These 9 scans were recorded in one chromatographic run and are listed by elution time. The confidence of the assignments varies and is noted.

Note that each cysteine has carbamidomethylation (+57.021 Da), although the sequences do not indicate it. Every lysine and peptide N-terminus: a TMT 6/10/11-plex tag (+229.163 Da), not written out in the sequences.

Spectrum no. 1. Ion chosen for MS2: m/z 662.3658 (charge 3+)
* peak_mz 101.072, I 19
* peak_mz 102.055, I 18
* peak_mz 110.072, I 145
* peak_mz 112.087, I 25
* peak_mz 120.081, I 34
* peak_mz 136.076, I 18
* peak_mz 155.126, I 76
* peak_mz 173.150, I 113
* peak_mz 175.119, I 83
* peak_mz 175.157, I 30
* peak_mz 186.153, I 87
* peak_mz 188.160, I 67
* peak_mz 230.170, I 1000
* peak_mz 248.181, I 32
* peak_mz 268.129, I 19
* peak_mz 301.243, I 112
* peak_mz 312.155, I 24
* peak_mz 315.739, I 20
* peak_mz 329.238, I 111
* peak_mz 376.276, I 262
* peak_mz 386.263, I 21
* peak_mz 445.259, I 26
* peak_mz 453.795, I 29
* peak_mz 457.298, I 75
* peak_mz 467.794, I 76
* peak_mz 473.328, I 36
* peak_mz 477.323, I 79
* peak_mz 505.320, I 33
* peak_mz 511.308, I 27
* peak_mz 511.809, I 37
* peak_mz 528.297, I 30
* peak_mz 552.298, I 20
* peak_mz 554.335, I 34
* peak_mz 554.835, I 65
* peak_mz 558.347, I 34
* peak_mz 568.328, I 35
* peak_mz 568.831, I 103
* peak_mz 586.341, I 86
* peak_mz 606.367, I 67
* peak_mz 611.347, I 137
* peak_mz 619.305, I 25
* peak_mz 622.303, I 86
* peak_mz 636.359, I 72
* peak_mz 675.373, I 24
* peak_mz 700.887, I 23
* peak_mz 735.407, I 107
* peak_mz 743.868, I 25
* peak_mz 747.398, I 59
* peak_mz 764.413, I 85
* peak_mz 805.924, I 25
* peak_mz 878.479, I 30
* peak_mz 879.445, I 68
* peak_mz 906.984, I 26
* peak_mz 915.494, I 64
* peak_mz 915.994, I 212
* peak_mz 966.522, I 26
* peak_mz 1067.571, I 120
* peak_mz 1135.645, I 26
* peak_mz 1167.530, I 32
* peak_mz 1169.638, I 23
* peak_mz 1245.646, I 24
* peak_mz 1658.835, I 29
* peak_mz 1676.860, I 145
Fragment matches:
376.276,y1
505.320,y2
636.359,y3
764.413,y4
879.445,y5
329.238,b1
457.298,b2
586.341,b3
611.347,b6²⁺
675.373,b7²⁺
747.398,y4-NH3
568.328,b3-H2O
301.243,a1
558.347,a3
101.072,Q immonium
102.055,E immonium
136.076,Y immonium
230.170,intact tag
Peptide: VQEYKDQMEK
Est. probability: 0.99
Molecular formula: C79[13C]12H148N17[15N]3O26S
Monoisotopic mass: 1984.0908 Da
Intensity explained: 48%
Protein match: Apolipoprotein A-Ib (apoa1b, A0A0R4IKF0)
Position in protein: 205-214
Species: Danio rerio
Precursor neutral mass: 1984.076 Da

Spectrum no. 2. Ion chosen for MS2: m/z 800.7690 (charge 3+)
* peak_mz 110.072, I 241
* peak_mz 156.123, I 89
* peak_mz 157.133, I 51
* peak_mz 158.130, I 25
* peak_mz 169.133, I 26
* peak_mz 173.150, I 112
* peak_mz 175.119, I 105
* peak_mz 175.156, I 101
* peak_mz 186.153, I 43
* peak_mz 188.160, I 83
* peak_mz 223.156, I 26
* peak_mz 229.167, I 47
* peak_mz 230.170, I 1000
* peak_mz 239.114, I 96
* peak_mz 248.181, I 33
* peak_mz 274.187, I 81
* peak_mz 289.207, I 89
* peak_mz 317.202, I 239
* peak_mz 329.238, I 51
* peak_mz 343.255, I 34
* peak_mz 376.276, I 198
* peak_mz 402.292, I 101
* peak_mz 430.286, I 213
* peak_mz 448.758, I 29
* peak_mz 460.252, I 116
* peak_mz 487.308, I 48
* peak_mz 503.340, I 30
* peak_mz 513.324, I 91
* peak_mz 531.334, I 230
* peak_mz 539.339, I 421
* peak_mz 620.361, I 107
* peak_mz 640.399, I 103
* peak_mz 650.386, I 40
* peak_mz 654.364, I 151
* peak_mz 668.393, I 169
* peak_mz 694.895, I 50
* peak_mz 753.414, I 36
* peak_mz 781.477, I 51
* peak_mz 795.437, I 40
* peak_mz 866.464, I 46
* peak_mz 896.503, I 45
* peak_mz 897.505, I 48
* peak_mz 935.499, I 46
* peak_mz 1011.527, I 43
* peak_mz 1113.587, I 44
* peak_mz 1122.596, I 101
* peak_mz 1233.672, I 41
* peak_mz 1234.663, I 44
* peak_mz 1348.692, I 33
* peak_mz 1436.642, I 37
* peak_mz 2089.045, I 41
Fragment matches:
376.276,y1
539.339,y2
654.364,y3
694.895,y7²⁺
866.464,y10²⁺
317.202,b1
430.286,b2
531.334,b3
668.393,b4
781.477,b5
896.503,b6
448.758,b6²⁺
1011.527,b7
513.324,b3-H2O
650.386,b4-H2O
289.207,a1
402.292,a2
503.340,a3
640.399,a4
239.114,int(TH)
620.361,int(FKD)
110.072,H immonium
230.170,intact tag
897.505,b6+i
Peptide: SLTHLDDTEFKDYK via the M+1 peak
Est. probability: 0.99
Molecular formula: C100[13C]12H174N21[15N]3O33
Monoisotopic mass: 2398.2989 Da
Intensity explained: 71%
Protein match: Apolipoprotein A-Ib (apoa1b, A0A0R4IKF0)
Position in protein: 50-63
Species: Danio rerio
Precursor neutral mass: 2399.285 Da (M+1 peak)

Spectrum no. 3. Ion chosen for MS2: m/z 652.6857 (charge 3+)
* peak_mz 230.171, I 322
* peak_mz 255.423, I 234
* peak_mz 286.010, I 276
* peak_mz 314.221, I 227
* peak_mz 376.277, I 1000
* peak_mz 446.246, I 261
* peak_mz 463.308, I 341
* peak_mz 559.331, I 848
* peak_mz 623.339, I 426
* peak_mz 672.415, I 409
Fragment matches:
376.277,y1
463.308,y2
623.339,y3
446.246,b2
559.331,b3
672.415,b4
230.171,intact tag
Peptide: ESLLNSASTSLCSK via the M+1 peak
Est. probability: 0.90
Molecular formula: C76[13C]8H145N19[15N]2O29S
Monoisotopic mass: 1954.0447 Da
Intensity explained: 83%
Protein match: T-complex protein 1 subunit delta (cct4, Q6PH46)
Position in protein: 155-168
Species: Danio rerio
Precursor neutral mass: 1955.035 Da (M+1 peak)

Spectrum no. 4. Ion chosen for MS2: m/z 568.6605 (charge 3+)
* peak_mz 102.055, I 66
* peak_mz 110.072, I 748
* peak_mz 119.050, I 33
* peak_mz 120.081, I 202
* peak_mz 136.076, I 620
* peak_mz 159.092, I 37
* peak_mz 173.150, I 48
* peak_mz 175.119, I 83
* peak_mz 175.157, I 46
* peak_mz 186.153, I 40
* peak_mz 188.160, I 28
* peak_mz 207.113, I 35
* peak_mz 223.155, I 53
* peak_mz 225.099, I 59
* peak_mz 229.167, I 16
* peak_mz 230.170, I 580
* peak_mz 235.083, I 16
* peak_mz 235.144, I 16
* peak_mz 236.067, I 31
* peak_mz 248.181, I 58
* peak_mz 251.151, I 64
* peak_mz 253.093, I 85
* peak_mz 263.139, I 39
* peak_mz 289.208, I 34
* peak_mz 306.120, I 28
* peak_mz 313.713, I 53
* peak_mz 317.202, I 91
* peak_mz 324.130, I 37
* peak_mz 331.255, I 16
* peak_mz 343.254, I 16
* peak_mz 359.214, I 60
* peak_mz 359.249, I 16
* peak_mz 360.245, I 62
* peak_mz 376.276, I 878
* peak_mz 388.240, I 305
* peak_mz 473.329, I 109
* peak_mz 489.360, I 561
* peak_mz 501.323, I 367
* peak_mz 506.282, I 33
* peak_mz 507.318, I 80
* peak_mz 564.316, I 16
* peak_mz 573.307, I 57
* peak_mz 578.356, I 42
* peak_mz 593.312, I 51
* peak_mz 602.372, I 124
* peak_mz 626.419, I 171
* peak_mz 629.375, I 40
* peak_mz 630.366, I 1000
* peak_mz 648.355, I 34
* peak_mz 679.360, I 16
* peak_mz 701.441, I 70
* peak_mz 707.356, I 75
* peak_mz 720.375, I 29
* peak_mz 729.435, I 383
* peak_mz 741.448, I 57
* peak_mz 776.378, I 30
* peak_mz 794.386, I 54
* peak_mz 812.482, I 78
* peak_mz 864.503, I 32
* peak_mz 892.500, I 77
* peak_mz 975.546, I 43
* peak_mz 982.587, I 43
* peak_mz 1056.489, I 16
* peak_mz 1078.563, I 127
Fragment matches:
376.276,y1
489.360,y2
626.419,y3
313.713,y3²⁺
741.448,y4
812.482,y5
975.546,y6
317.202,b1
388.240,b2
501.323,b3
630.366,b4
729.435,b5
892.500,b6
1078.563,b8
359.249,y1-NH3
289.208,a1
360.245,a2
473.329,a3
602.372,a4
701.441,a5
864.503,a6
223.155,int(HL-CO)
225.099,int(DH-CO)
235.144,int(VY-CO)
251.151,int(HL)
253.093,int(DH)
263.139,int(VY)
324.130,int(ADH)
110.072,H immonium
136.076,Y immonium
230.170,intact tag
Peptide: SALQ(+0.98)VYADHLK
Est. probability: 0.99
Molecular formula: C72[13C]8H128N16[15N]2O22
Monoisotopic mass: 1702.9660 Da
Intensity explained: 82%
Protein match: Apolipoprotein A-Ib (apoa1b, A0A0R4IKF0)
Position in protein: 34-44
Species: Danio rerio
Precursor neutral mass: 1702.960 Da

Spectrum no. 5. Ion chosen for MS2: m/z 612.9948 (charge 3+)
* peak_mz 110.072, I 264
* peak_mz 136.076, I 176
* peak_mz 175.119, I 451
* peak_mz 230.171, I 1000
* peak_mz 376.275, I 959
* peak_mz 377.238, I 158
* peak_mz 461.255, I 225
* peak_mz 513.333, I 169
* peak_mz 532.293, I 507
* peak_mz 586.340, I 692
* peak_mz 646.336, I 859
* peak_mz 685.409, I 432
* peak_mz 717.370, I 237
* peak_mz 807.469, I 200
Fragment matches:
175.119,y1
807.469,y7
461.255,b3
532.293,b4
646.336,b5
717.370,b6
136.076,Y immonium
230.171,intact tag
Peptide: SSGANAPSQYITAALR via the M+1 peak
Est. probability: 0.90
Molecular formula: C76[13C]4H131N22[15N]O26
Monoisotopic mass: 1834.9740 Da
Intensity explained: 58%
Protein match: Ubiquitin carboxyl-terminal hydrolase (usp14, Q803B3)
Position in protein: 142-157
Species: Danio rerio
Precursor neutral mass: 1835.963 Da (M+1 peak)

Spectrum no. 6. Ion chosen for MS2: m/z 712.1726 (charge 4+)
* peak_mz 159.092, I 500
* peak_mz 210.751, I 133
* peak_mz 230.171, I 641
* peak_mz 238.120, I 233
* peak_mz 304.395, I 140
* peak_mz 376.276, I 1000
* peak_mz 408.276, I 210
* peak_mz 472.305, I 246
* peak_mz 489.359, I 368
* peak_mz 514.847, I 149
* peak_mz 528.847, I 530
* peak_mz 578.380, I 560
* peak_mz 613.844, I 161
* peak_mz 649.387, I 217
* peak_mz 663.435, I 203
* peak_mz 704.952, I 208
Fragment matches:
376.276,y1
489.359,y2
649.387,y3
408.276,b3²⁺
472.305,b4²⁺
528.847,b5²⁺
578.380,b6²⁺
663.435,b8²⁺
704.952,b9-H2O²⁺
159.092,W immonium
230.171,intact tag
Peptide: IKDQIVIGTPGTVLDWCIK via the M+2 peak
Est. probability: 0.90
Molecular formula: C122[13C]12H222N27[15N]3O34S
Monoisotopic mass: 2842.6599 Da
Intensity explained: 85%
Protein match: RNA helicase (ddx19a, B3DFU8)
Position in protein: 201-219
Species: Danio rerio
Precursor neutral mass: 2844.661 Da (M+2 peak)

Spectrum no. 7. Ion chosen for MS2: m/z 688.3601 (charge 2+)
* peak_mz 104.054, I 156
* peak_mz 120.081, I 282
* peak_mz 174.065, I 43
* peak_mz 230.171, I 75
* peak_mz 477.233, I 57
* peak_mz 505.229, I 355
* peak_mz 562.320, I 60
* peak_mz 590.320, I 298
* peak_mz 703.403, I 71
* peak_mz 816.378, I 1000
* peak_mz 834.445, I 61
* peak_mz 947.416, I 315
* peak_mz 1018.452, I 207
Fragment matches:
505.229,b2
816.378,b5
947.416,b6
1018.452,b7
477.233,a2
104.054,M immonium
230.171,intact tag
Peptide: DCPVDMALLL
Est. probability: 0.80
Precursor neutral mass: 1374.706 Da

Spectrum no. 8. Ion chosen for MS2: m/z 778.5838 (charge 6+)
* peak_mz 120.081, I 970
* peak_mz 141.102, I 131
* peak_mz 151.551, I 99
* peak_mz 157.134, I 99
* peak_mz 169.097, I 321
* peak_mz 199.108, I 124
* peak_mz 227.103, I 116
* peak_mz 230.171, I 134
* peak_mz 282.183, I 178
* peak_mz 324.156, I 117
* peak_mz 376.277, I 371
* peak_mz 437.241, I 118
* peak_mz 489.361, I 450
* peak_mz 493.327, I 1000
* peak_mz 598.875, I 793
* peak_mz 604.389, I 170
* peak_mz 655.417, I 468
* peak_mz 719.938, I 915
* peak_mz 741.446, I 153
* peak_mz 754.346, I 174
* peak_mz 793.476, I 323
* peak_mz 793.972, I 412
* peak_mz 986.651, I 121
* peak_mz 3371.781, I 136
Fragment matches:
376.277,y1
489.361,y2
604.389,y3
741.446,y4
493.327,b5²⁺
598.875,b7²⁺
655.417,b8²⁺
719.938,b9²⁺
793.476,b10²⁺
141.102,int(PA-CO)
169.097,int(PA)
199.108,int(PT)
227.103,int(PE)
282.183,int(PAL)
324.156,int(PPE)
437.241,int(PPEI)
120.081,F immonium
230.171,intact tag
793.972,b10²⁺+i
Peptide: KLIGDPNLEFVEMPALAPPEIAMDPTLAAQYEHDLK via the M+2 peak
Est. probability: 0.70
Other possibilities: KLIGDPNLEFVEMPALAPPEIAMDPTLAAQ(+0.98)YEHDLK via the M+1 peak (0.20)
A deamidated peptide is hard to tell from a heavier isotope of the unmodified one.
Protein match: GTP-binding nuclear protein Ran (ran, P79735)
Position in protein: 166-201
Species: Danio rerio
Precursor neutral mass: 4665.459 Da (M+2 peak)

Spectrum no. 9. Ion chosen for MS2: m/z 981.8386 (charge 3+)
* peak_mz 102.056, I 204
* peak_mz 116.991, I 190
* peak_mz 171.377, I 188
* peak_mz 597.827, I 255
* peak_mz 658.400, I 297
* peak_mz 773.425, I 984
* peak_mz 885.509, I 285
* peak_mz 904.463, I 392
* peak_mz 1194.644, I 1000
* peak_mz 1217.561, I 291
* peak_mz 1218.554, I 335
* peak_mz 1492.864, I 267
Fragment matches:
885.509,y9
1194.644,y12
597.827,y12²⁺
658.400,b4
773.425,b5
904.463,b6
1217.561,b9-H2O
102.056,E immonium
1218.554,b9-H2O+i
Peptide: SVLEDMEDSVLAVMPPDIAAEAAALR via the M+1 peak
Est. probability: 0.60
Precursor neutral mass: 2942.494 Da (M+1 peak)

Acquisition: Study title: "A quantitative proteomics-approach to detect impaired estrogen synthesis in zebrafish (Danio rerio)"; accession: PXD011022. Sample source (organism): Danio rerio. Conditions of this sample: material: testis; time: 21 days exposure. The proteins had been digested by trypsin. Mass spectrometer: Q Exactive.